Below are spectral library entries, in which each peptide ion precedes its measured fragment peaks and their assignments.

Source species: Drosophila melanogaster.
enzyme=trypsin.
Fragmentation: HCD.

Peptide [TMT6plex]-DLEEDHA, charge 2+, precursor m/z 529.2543
Mz 102.055 Int 8 <Imm-E>
Mz 110.072 Int 100 <Imm-H>
Mz 112.087 Int 3
Mz 120.717 Int 3
Mz 120.720 Int 4
Mz 136.076 Int 7
Mz 138.581 Int 3
Mz 139.050 Int 11
Mz 141.102 Int 12
Mz 143.118 Int 9
Mz 156.077 Int 5
Mz 157.061 Int 3
Mz 157.097 Int 4
Mz 157.134 Int 5
Mz 158.093 Int 7
Mz 159.077 Int 8
Mz 169.097 Int 14
Mz 173.092 Int 3
Mz 175.119 Int 19
Mz 184.097 Int 4
Mz 185.092 Int 4
Mz 185.128 Int 5
Mz 187.072 Int 8
Mz 187.144 Int 5
Mz 195.113 Int 8
Mz 197.140 Int 13
Mz 197.146 Int 4
Mz 208.108 Int 4
Mz 209.104 Int 4 <y2-H2O>
Mz 213.797 Int 8
Mz 213.804 Int 10
Mz 215.139 Int 6
Mz 227.114 Int 10 <y2>
Mz 230.170 Int 28 <whole tag>
Mz 230.176 Int 4
Mz 236.103 Int 4
Mz 237.123 Int 4
Mz 241.193 Int 4
Mz 245.125 Int 5
Mz 248.181 Int 5
Mz 252.135 Int 4
Mz 253.093 Int 3
Mz 257.161 Int 3
Mz 270.145 Int 9
Mz 272.172 Int 5
Mz 273.212 Int 6
Mz 301.974 Int 3
Mz 342.141 Int 6 <y3>
Mz 345.197 Int 30 <b1>
Mz 359.167 Int 6
Mz 376.194 Int 4
Mz 376.276 Int 17
Mz 430.287 Int 7 <a2>
Mz 458.281 Int 13 <b2>
Mz 489.278 Int 5
Mz 559.329 Int 7 <a3>
Mz 587.324 Int 21 <b3>
Mz 590.326 Int 11
Mz 643.353 Int 3
Mz 661.363 Int 19
Mz 688.371 Int 7 <a4>
Mz 716.367 Int 8 <b4>
Mz 758.416 Int 10
Mz 831.394 Int 13 <b5>
Probability: 0.95

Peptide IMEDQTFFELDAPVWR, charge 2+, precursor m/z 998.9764
Mz 110.072 Int 12
Mz 120.081 Int 17 <Imm-F>
Mz 124.112 Int 4
Mz 136.076 Int 6
Mz 158.093 Int 4 <y1-NH3>
Mz 159.092 Int 10 <Imm-W>
Mz 169.098 Int 4 <int. AP>
Mz 169.134 Int 40 <int. PV-CO>
Mz 172.116 Int 3
Mz 175.119 Int 28 <y1>
Mz 185.093 Int 3
Mz 197.129 Int 8 <int. PV>
Mz 199.072 Int 3
Mz 212.104 Int 5 <int. QT-H2O>
Mz 213.088 Int 4
Mz 217.137 Int 43 <a2>
Mz 221.129 Int 3 <int. TF-CO>
Mz 227.067 Int 10 <int. ED-H2O>
Mz 230.114 Int 3 <int. QT>
Mz 230.171 Int 8
Mz 233.096 Int 7 <int. ME-CO>
Mz 244.093 Int 15 <int. DQ>
Mz 245.078 Int 4 <int. ED>
Mz 245.132 Int 13 <b2>
Mz 249.124 Int 6 <int. TF>
Mz 261.091 Int 13 <int. ME>
Mz 262.104 Int 3
Mz 267.150 Int 3 <int. FF-CO>
Mz 268.166 Int 3 <int. APV>
Mz 277.119 Int 7 <int. FE>
Mz 295.145 Int 4 <int. FF>
Mz 310.104 Int 5
Mz 327.131 Int 11 <int. DQT-H2O>
Mz 327.146 Int 4
Mz 328.115 Int 3
Mz 344.173 Int 17 <y2-NH3>
Mz 345.142 Int 4 <int. DQT>
Mz 355.126 Int 6 <int. EDQ-H2O>
Mz 361.199 Int 9 <y2>
Mz 373.136 Int 5 <int. EDQ>
Mz 374.175 Int 3 <b3>
Mz 376.118 Int 10 <int. MED>
Mz 376.277 Int 3
Mz 383.211 Int 3 <int. PVW>
Mz 393.144 Int 5
Mz 424.188 Int 3 <int. FFE>
Mz 438.163 Int 7
Mz 456.173 Int 6
Mz 489.202 Int 3 <b4>
Mz 540.294 Int 15 <y4-NH3>
Mz 557.321 Int 28 <y4>
Mz 611.331 Int 6 <y5-NH3>
Mz 628.358 Int 100 <y5>
Mz 743.385 Int 14 <y6>
Mz 856.470 Int 17 <y7>
Mz 967.503 Int 3 <y8-H2O>
Mz 985.513 Int 19 <y8>
Mz 1132.582 Int 32 <y9>
Mz 1279.650 Int 25 <y10>
Mz 1380.697 Int 16 <y11>
Mz 1491.730 Int 5 <y12-NH3>
Mz 1508.760 Int 5 <y12>
Mz 1623.782 Int 4 <y13>
Mz 1752.823 Int 4 <y14>
Probability: 0.99